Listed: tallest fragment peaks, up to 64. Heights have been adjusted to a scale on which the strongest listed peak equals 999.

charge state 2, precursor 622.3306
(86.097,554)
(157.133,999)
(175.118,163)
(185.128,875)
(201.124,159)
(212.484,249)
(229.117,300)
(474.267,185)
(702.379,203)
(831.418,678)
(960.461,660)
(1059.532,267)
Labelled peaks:
175.12 → y1
474.27 → y4
702.38 → y6
831.42 → y7
960.46 → y8
1059.53 → y9
185.13 → b2
157.13 → a2
201.12 → int. VE-28
229.12 → int. VE
86.10 → imm L/I
Possible sequences:
  ALVEELDLADR | 99%
Modifications: none
Theoretical neutral mass: 1242.6456 Da
Precursor mass error: +0.9 ppm
Share of listed intensity explained: 95%
Cleavages seen: 6 of 10
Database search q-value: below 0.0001
Neutral mass: 1242.647 Da

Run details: Organism(s): Microbacterium sp. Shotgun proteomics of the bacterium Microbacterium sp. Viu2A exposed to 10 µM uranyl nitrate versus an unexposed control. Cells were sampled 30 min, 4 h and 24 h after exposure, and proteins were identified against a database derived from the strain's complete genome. Sample details: strain: Viu2A. Protease for the digest: trypsin. Mass spectrometer used: Q Exactive HF.